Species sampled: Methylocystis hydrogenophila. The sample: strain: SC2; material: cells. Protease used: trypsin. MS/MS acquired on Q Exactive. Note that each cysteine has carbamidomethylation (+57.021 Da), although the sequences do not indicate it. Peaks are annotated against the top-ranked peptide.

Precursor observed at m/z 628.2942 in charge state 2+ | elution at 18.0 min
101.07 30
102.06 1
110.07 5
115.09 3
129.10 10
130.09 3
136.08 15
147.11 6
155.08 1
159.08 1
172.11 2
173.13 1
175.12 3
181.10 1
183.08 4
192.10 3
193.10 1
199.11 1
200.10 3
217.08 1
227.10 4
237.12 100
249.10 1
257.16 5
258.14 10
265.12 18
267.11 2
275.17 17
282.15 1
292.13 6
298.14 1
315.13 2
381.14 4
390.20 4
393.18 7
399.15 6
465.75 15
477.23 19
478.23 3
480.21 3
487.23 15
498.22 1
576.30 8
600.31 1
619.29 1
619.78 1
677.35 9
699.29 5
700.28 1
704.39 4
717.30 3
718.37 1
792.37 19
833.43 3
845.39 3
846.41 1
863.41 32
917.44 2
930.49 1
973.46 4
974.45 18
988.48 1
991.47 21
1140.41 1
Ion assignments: 147.11 y1 +K | 275.17 y2 +Q | 390.20 y3 +D | 477.23 y4 +S | 576.30 y5 +V | 677.35 y6 +T | 792.37 y7 +D | 863.41 y8 +A | 991.47 y9 +Q | 265.12 b2 +TY | 393.18 b3 +Q | 129.10 y1-H2O | 130.09 y1-NH3 | 257.16 y2-H2O | 258.14 y2-NH3 | 973.46 y9-H2O | 974.45 y9-NH3 | 487.23 y9-H2O^2 | 237.12 a2 | 619.29 prec-H2O^2 | 619.78 prec-NH3^2 | 172.11 int QA-CO | 200.10 int QA | 217.08 int DT | 292.13 int YQ | 315.13 int QAD | 101.07 immonium Q | 136.08 immonium Y
Peptide call: TYQADTVSDQK
Assignment confidence: 0.99
Mods: none
Calculated monoisotopic mass: 1254.5728 Da
Intensity explained: 80%
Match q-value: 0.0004